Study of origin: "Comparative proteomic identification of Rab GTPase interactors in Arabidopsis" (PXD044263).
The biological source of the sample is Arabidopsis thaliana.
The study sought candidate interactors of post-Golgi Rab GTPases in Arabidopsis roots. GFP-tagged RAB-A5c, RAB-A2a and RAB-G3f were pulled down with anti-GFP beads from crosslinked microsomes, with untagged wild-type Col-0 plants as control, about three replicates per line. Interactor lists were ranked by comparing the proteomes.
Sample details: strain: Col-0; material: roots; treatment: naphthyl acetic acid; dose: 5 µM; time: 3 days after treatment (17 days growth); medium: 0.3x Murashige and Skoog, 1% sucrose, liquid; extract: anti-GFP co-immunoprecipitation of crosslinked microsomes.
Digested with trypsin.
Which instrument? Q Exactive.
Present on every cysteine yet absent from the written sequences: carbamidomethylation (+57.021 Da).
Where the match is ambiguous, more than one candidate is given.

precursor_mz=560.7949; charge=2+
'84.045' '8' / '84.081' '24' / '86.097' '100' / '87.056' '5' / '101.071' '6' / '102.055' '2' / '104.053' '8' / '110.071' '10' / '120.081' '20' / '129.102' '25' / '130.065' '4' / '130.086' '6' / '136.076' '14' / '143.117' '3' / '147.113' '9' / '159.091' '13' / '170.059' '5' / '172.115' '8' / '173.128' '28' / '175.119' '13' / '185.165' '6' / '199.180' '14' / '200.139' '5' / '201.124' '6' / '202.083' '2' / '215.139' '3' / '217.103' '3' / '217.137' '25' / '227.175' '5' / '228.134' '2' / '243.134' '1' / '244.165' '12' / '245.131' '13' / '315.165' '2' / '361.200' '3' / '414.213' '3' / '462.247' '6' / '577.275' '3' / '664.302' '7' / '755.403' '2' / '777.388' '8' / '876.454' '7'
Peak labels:
ion	m/z
y1 +R	175.119
y3 +WT	462.247
y4 +D	577.275
y5 +S	664.302
y6 +I	777.388
y7 +V	876.454
b2 +ML	245.131
a2	217.137
IS-CO internal	173.128
IS internal	201.124
immonium L/I	86.097
immonium M	104.053
immonium W	159.091
Rank 1: MLVISDWTR (99%)
Formula: C50H81N13O14S; Precursor error: +0.5 ppm; Matched intensity: 53%; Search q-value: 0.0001